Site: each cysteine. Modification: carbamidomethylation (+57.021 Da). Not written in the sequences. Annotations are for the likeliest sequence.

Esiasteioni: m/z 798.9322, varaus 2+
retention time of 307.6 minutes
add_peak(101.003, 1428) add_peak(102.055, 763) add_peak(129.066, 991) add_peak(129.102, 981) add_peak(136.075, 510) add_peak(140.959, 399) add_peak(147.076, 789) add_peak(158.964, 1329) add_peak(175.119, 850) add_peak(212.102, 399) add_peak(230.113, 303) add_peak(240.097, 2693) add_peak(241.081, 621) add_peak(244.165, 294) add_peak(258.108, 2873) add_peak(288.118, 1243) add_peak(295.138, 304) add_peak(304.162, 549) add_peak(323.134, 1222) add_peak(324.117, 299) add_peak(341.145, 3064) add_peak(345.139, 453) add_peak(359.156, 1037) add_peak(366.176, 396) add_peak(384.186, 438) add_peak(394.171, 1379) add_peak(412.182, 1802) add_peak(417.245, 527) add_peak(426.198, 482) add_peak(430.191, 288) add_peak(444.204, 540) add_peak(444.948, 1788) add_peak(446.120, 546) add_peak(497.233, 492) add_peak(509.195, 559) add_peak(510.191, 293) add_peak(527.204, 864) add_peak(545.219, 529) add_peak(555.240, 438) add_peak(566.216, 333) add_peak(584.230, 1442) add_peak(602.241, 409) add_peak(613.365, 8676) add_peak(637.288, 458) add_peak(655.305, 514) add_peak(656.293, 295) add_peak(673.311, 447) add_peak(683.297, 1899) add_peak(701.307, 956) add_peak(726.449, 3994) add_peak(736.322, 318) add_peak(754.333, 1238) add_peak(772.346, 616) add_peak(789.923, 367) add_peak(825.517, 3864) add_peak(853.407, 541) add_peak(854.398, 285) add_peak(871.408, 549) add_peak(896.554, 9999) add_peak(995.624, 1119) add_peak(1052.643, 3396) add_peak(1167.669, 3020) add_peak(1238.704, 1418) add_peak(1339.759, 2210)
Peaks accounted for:
102.055 a1
175.119 y1
230.113 a2
240.097 b2-H2O
241.081 b2-NH3
258.108 b2
288.118 int(TAD)
304.162 y2
341.145 b3-H2O
345.139 int(TADG)
359.156 b3
412.182 b4-H2O
417.245 y3
430.191 b4
527.204 b5-H2O
545.219 b5
584.230 b6-H2O
602.241 b6
613.365 y5
673.311 a7
683.297 b7-H2O
701.307 b7
726.449 y6
754.333 b8-H2O
772.346 b8
789.923 precursor-H2O^2
825.517 y7
853.407 b9-H2O
871.408 b9
896.554 y8
995.624 y9
1052.643 y10
1167.669 y11
1238.704 y12
1339.759 y13
Plausible peptides:
  EQTADGVAVIPVLQ(+0.98)R (confidence 0.99)
Modified residues: deamidation on Q14
Molecular formula: C69H117N19O24
Theoretical neutral mass: 1595.8519 Da
Precursor error: -1.3 ppm
Taxon: Homo sapiens
Residues whose order the peaks leave open: E1-Q2, P11-V12

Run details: Source organism: Homo sapiens. Conditions of this sample: extract: multidrug inhibitor bead kinase enrichment; method: 2 m monolithic silica-C18 column, Q Exactive. Peptides were generated by digestion with trypsin. These are HCD spectra.